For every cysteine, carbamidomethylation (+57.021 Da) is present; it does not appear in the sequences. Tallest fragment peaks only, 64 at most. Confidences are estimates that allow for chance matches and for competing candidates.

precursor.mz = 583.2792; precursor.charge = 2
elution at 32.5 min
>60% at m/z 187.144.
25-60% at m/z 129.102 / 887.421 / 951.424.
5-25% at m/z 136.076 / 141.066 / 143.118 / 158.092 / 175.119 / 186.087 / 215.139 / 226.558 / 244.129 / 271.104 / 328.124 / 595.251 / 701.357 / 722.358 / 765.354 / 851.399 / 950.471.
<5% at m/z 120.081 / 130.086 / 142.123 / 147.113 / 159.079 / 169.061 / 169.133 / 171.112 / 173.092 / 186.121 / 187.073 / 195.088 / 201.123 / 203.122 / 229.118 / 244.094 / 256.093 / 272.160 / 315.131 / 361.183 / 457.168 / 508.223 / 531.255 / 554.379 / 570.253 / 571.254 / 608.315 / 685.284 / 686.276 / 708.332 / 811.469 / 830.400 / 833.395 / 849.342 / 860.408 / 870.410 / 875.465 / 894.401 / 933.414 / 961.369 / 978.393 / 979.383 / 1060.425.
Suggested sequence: TIGEGLSM[+15.9949]GER
Match confidence: 99%
Modifications: oxidation on M8
Elemental formula: C46H80N14O19S
Intensity explained: 59%
Cleavages seen: 8 of 10
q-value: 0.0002
Neutral mass: 1164.544 Da
Order not fixed by the main ion series: T1-I2, G9-E10
Explained peaks:
ion	m/z
int(IG-CO)	143.118
y1-NH3	158.092
int(GE-H2O)	169.061
int(IG)	171.112
y1	175.119
int(GE)	187.073
a2	187.144
int(LS)	201.123
b2	215.139
int(GEG)	244.094
b3	272.160
y3	361.183
y4	508.223
y5-CH4SO	531.255
y5	595.251
y7-CH4SO	701.357
y6	708.332
y7	765.354
y8-CH4SO	830.400
y9-CH4SO	887.421
y8	894.401
y9-H2O	933.414
y9	951.424
Looks chimeric with: TLVENGNVYR (2+), giving y5 608.315, y6 722.358, y7 851.399, y8 950.471

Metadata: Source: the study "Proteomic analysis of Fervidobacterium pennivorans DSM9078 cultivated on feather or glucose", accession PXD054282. The sample under study is from Fervidobacterium pennivorans DSM 9078. Sample conditions: strain: DSM 9078; genome: CP003260. Digestion of the proteins employed trypsin. What were the spectra measured on? Orbitrap Exploris 480.